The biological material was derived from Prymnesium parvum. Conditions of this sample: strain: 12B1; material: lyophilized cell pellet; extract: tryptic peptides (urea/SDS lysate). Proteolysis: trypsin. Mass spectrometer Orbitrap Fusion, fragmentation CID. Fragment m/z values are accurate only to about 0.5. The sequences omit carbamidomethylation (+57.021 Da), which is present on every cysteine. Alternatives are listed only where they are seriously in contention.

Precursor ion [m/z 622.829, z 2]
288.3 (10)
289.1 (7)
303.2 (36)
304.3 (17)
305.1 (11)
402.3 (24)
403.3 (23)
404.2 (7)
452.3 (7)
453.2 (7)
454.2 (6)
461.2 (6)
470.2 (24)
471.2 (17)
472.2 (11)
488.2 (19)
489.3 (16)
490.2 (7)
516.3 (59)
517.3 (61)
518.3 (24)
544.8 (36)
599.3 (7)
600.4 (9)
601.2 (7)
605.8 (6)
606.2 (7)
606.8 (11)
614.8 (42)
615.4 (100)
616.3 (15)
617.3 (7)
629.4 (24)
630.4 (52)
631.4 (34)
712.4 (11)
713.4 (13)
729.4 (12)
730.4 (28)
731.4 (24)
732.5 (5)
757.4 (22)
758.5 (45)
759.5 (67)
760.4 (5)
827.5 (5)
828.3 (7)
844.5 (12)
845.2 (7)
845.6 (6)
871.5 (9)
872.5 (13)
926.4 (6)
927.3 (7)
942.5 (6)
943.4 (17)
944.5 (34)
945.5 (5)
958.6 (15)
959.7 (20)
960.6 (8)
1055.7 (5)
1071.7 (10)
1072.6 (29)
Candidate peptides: {"SAESLQLNVQR": "99%"}
Modifications: none; Monoisotopic mass: 1243.6521 Da; Explained intensity: 25%; Bond coverage: 6 of 10; Source protein: 60S ribosomal protein L13 (AB1Y20_017154, A0AB34IBJ8); Protein's organism: Prymnesium parvum; Order taken from the database: S1-E3, S4-L5, Q10-R11
What each peak is:
288.3 (10) [b3]
289.1 (7) [?]
303.2 (36) [y2]
304.3 (17) [?]
305.1 (11) [?]
402.3 (24) [y3]
403.3 (23) [?]
404.2 (7) [?]
452.3 (7) [?]
453.2 (7) [?]
454.2 (6) [?]
461.2 (6) [?]
470.2 (24) [b5-18]
471.2 (17) [?]
472.2 (11) [?]
488.2 (19) [b5]
489.3 (16) [?]
490.2 (7) [?]
516.3 (59) [y4]
517.3 (61) [?]
518.3 (24) [?]
544.8 (36) [?]
599.3 (7) [b6-17]
600.4 (9) [?]
601.2 (7) [?]
605.8 (6) [?]
606.2 (7) [?]
606.8 (11) [?]
614.8 (42) [precursor-17^2]
615.4 (100) [?]
616.3 (15) [?]
617.3 (7) [?]
629.4 (24) [y5]
630.4 (52) [?]
631.4 (34) [?]
712.4 (11) [b7-17]
713.4 (13) [?]
729.4 (12) [b7]
730.4 (28) [?]
731.4 (24) [?]
732.5 (5) [?]
757.4 (22) [y6]
758.5 (45) [?]
759.5 (67) [?]
760.4 (5) [?]
827.5 (5) [?]
828.3 (7) [?]
844.5 (12) [?]
845.2 (7) [?]
845.6 (6) [?]
871.5 (9) [?]
872.5 (13) [?]
926.4 (6) [?]
927.3 (7) [?]
942.5 (6) [b9]
943.4 (17) [?]
944.5 (34) [?]
945.5 (5) [?]
958.6 (15) [?]
959.7 (20) [?]
960.6 (8) [?]
1055.7 (5) [?]
1071.7 (10) [?]
1072.6 (29) [?]